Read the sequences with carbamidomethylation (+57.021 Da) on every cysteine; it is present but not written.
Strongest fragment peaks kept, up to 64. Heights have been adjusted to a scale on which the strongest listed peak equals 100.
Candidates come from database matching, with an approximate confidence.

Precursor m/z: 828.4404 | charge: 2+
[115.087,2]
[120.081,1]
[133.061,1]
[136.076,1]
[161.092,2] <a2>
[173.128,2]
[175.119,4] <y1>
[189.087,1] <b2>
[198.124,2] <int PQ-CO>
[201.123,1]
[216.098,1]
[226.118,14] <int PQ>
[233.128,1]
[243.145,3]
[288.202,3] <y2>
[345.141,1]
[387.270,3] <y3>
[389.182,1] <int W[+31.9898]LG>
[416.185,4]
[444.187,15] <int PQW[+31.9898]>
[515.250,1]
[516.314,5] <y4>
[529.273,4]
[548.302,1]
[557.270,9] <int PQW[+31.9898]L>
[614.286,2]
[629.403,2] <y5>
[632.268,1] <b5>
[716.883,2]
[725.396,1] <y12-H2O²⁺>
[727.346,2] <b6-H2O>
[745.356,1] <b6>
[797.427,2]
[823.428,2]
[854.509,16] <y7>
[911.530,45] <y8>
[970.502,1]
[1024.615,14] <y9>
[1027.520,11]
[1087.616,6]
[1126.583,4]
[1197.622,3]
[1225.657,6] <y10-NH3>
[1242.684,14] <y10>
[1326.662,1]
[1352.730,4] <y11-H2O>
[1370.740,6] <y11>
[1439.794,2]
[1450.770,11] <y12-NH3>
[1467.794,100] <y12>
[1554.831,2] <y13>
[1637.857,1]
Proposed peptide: TSPQW[+31.9898]LGPQIEVIR - probable, 90%
PTMs: dioxidation on W5
Monoisotopic mass: 1654.8679 Da
Precursor error: -1.0 ppm
Bonds covered: 12 of 13
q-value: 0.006

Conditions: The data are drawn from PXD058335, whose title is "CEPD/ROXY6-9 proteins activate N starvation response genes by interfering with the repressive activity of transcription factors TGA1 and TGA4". The sample derives from Arabidopsis thaliana. Protein cleavage by trypsin. Run on Q Exactive HF. Charge deconvolution was applied to those fragments whose charge was readable.